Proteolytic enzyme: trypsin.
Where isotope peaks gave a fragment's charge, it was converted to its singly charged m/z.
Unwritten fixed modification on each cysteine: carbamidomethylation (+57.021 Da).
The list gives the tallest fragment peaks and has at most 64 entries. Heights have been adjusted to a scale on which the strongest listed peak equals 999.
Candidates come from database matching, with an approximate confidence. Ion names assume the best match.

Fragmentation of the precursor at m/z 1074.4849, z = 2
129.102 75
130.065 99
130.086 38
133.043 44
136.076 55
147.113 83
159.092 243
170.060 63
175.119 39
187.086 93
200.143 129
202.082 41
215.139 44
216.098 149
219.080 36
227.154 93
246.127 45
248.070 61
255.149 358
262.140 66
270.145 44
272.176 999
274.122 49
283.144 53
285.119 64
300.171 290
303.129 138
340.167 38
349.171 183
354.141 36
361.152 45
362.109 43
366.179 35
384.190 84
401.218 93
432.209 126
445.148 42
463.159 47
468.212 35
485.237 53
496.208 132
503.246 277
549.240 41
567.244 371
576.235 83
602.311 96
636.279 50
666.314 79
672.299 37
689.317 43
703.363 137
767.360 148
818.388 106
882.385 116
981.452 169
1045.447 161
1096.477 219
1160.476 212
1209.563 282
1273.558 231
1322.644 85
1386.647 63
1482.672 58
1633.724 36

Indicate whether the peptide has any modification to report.
Yes, it carries oxidation on M15.

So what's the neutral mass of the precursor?
That works out to 2146.955 Da: (m/z − 1.00728) × 2.

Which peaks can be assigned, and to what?
147.113 → y1 +K
262.140 → y2 +D
349.171 → y3 +S
496.208 → y4 +M[Oxidation]
567.244 → y5 +A
666.314 → y6 +V
767.360 → y7 +T
882.385 → y8 +D
1045.447 → y9 +Y
1160.476 → y10 +D
1273.558 → y11 +L
1386.647 → y12 +I
981.452 → y17++
300.171 → b2 +WI
401.218 → b3 +T
129.102 → y1-H2O
130.086 → y1-NH3
432.209 → y4-CH4SO
503.246 → y5-CH4SO
602.311 → y6-CH4SO
703.363 → y7-CH4SO
818.388 → y8-CH4SO
1096.477 → y10-CH4SO
1209.563 → y11-CH4SO
1322.644 → y12-CH4SO
1482.672 → y13-CH4SO
272.176 → a2
202.082 → int(NS)
215.139 → int(IT)
216.098 → int(TN)
219.080 → int(AM[Oxidation])
246.127 → int(CI-CO)
248.070 → int(SC)
274.122 → int(CI)
285.119 → int(TNS-H2O)
303.129 → int(TNS)
361.152 → int(SCI)
463.159 → int(TNSC)
133.043 → immonium C(cam)
136.076 → immonium Y
159.092 → immonium W

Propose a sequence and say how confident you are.
* WITNSCILDYDTVAM[Oxidation]SDK (0.99)

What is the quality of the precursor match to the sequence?
Calculation gives m/z 1074.4848, hence an error of +0.1 ppm.

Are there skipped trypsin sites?
There are none.

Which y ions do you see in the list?
y1, y2, y3, y4, y5, y6, y7, y8, y9, y10, y11, y12 and y17.